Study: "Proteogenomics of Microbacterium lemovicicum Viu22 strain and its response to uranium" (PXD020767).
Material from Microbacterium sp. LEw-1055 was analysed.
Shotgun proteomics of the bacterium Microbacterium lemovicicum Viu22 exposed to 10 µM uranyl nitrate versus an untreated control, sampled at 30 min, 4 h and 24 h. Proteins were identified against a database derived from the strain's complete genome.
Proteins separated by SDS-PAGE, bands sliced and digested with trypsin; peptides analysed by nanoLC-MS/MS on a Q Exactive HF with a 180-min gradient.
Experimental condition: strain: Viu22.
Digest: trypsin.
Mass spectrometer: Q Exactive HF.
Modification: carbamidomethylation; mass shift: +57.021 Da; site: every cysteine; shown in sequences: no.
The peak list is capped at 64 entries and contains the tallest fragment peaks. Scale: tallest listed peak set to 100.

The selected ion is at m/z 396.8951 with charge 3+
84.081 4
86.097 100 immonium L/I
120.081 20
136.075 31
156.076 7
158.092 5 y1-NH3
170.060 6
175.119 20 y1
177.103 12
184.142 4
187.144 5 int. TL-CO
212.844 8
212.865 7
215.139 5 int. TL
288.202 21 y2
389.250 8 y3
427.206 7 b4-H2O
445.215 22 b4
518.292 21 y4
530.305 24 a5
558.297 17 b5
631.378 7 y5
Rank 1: RNSSILETLR (prob. 99%)
Modifications: none | Elemental formula: C49H89N17O17 | Mass error: +1.0 ppm | Bond coverage: 6 of 9 | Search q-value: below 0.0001 | Observed mass: 1187.663 Da